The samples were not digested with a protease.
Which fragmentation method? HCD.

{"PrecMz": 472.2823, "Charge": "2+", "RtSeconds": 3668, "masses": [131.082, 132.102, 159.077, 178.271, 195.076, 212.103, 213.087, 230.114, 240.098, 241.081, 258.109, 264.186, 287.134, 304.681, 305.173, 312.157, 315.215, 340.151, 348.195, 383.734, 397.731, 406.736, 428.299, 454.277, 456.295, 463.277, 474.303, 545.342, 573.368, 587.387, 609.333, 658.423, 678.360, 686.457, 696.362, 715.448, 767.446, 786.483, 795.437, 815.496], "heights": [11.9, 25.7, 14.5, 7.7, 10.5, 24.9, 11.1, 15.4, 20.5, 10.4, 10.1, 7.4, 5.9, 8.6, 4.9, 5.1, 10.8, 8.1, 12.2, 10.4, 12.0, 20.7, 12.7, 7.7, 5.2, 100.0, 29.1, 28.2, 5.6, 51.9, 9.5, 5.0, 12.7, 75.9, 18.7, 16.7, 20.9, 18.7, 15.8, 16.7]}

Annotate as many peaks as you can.
y1 at 132.102, y4 at 474.303, y5 at 587.387, y6 at 686.457, y7 at 815.496, b2 at 258.109, b7^2 at 406.736, y4-H2O at 456.295, b2-H2O at 240.098, b2-NH3 at 241.081, b3-NH3 at 340.151, b5-NH3 at 609.333, b5-H2O^2 at 304.681, b5-NH3^2 at 305.173, b6-NH3 at 696.362, b6-H2O^2 at 348.195, b7-NH3 at 795.437, b7-H2O^2 at 397.731, a2 at 230.114, prec-H2O^2 at 463.277

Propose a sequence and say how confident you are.
QEVIRSVL [0.99]

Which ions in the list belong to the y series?
y1, y4, y5, y6 and y7.